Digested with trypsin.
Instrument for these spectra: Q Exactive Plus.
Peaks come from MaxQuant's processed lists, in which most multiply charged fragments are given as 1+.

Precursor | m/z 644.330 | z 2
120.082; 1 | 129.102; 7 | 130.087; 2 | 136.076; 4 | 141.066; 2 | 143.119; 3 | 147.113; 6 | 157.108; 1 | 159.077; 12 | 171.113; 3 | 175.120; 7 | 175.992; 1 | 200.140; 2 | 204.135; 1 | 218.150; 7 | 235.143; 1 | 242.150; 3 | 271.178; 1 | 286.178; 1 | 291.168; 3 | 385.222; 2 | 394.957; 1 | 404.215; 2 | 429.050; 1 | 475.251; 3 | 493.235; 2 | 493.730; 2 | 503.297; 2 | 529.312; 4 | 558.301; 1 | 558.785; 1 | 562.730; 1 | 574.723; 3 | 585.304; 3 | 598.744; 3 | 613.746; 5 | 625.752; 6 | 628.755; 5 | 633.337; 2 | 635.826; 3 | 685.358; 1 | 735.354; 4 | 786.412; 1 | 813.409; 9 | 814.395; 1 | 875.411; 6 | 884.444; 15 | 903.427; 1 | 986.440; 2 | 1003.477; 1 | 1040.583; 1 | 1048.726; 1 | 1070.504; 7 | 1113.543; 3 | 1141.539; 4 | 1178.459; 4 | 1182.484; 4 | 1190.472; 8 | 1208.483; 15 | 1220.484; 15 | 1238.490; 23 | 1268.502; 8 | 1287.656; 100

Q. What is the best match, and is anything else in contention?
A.
- RVEAEVEAE[+57.0215]AK (90%)

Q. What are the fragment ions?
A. y(1) at 147.11 | y(2) at 218.15 | y(3) at 404.22 | y(4) at 475.25 | y(8) at 903.43 | b(3) at 385.22 | b(5) at 585.30 | b(7) at 813.41 | b(8) at 884.44 | b(9) at 1070.50 | b(10) at 1141.54 | y(1)-H2O at 129.10 | y(1)-NH3 at 130.09 | y(2)-H2O at 200.14 | y(6)-H2O at 685.36 | y(7)-H2O at 814.40 | y(10)-H2O at 1113.54 | precursor-NH3(2+) at 635.83 | precursor at 1287.66

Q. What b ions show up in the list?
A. b3, b5, b7, b8, b9 and b10.

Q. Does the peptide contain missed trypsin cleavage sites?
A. 1: after R1.

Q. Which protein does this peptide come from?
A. Outer membrane porin F (oprF, P13794), residues 340 to 350.